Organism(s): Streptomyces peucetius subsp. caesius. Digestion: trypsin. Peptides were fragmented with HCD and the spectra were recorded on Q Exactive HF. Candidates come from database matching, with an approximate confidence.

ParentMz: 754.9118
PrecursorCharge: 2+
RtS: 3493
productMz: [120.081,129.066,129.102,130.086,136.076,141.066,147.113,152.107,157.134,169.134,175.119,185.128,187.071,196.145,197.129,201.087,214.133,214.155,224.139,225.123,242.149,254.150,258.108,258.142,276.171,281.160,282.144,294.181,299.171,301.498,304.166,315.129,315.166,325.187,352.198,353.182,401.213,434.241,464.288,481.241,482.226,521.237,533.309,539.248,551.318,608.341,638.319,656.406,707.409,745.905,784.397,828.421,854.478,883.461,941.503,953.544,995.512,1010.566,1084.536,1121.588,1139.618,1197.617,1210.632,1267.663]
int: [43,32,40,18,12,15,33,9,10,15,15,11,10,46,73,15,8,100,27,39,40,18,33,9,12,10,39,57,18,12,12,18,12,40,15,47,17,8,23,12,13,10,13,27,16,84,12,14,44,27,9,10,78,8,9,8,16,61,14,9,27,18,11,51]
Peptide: QLGAEGVFVGSGIFK (0.99)
Elemental formula: C70H109N17O20
Error: +3.7 ppm
Cleavages seen: 12 of 14
Protein match: Pyridoxal 5'-phosphate synthase subunit PdxS (pdxS, A0ABY6I5F9)
Protein's organism: Streptomyces peucetius
Observed mass: 1507.809 Da
Fragment matches:
- 120.08: Imm-F
- 129.07: int. GA
- 129.10: y1-H2O
- 130.09: y1-NH3
- 147.11: y1
- 187.07: int. EG
- 201.09: int. AE
- 214.16: a2
- 224.14: b2-H2O
- 225.12: b2-NH3
- 242.15: b2
- 258.11: int. GAE
- 258.14: int. SGI
- 276.17: y2-H2O
- 281.16: b3-H2O
- 282.14: b3-NH3
- 294.18: y2
- 299.17: b3
- 304.17: int. GVF
- 315.13: int. GAEG
- 315.17: int. GSGI
- 352.20: b4-H2O
- 353.18: b4-NH3
- 464.29: y4
- 481.24: b5-H2O
- 482.23: b5-NH3
- 533.31: y5-H2O
- 539.25: b6-NH3
- 551.32: y5
- 608.34: y6
- 638.32: b7-NH3
- 707.41: y7
- 745.91: parent-H2O++
- 784.40: b8-H2O
- 854.48: y8
- 883.46: b9-H2O
- 953.54: y9
- 1010.57: y10
- 1084.54: b12-H2O
- 1121.59: y11-H2O
- 1139.62: y11
- 1197.62: b13-H2O
- 1267.66: y13